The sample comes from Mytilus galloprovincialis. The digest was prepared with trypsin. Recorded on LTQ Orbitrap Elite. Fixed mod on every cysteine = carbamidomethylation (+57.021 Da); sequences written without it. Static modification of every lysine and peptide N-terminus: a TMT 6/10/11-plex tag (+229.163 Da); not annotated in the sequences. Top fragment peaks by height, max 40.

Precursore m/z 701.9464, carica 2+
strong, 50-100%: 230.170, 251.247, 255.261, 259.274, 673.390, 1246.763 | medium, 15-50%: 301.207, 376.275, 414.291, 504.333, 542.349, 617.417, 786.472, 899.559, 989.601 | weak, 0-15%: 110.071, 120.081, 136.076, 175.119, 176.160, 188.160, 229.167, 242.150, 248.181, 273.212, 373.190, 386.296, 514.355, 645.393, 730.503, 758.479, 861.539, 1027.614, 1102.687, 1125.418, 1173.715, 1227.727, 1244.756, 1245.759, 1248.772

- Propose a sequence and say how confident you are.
  ALQMLIQK [secure]

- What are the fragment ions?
  230.170 cleaved tag
242.150 internal-LQ
273.212 a1
301.207 b1
373.190 internal-LQM
376.275 y1
386.296 a2
414.291 b2
504.333 y2
514.355 a3
542.349 b3
617.417 y3
645.393 a4
673.390 b4
730.503 y4
758.479 a5
786.472 b5
861.539 y5
899.559 b6
989.601 y6
1027.614 b7
1102.687 y7

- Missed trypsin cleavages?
  None.

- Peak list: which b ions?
  b1, b2, b3, b4, b5, b6 and b7.

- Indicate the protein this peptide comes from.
  VWFA domain-containing protein (MGAL_10B053114, A0A8B6EJF4), residues 318 to 325 (other genes whose proteins hold it: 2).

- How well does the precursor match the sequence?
  Theoretical m/z = 701.9464, thus error = -0.1 ppm.